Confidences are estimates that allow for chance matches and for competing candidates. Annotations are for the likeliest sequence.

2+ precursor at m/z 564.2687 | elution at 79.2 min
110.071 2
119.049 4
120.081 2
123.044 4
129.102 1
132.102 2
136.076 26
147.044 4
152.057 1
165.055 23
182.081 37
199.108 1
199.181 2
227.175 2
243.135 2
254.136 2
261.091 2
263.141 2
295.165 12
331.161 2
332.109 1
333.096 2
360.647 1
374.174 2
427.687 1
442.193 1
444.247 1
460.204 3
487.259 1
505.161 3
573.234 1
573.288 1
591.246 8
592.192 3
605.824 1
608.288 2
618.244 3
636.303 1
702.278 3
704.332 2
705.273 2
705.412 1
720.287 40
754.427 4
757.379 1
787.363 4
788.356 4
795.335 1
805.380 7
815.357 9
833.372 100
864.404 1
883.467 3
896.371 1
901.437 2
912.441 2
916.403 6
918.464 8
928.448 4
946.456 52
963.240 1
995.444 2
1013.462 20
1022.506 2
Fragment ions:
182.08: y1 +Y
295.17: y2 +L
331.16: b3 +KSD
460.20: b4 +E
591.25: b5 +M
720.29: b6 +E
360.65: b6^2+
833.37: b7 +L
946.46: b8 +L
199.11: b2-NH3
442.19: b4-H2O
573.23: b5-H2O
702.28: b6-H2O
815.36: b7-H2O
928.45: b8-H2O
805.38: a7
918.46: a8
199.18: internal LL-CO
227.18: internal LL
243.14: internal EL
261.09: internal EM
332.11: internal SDE
374.17: internal MEL
487.26: internal MELL
505.16: internal DEME
136.08: Imm-Y
Leading candidate: KSDEMELLY, secure, 99%
Molecular formula: C49H78N10O18S; Precursor mass error: +1.1 ppm; Measured neutral mass: 1126.523 Da; Order taken from the database: K1-D3

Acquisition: The sample was obtained from Homo sapiens. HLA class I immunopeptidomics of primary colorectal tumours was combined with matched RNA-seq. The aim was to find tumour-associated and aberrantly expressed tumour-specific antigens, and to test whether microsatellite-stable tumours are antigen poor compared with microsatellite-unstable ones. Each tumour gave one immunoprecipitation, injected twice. Recorded for this sample: material: primary tumor tissue (rectum); clinical group: rectum adenocarcinoma; extract: HLA class I peptides (W6/32 immunoprecipitation). The samples were not digested with a protease. Data acquired on Orbitrap Ascend.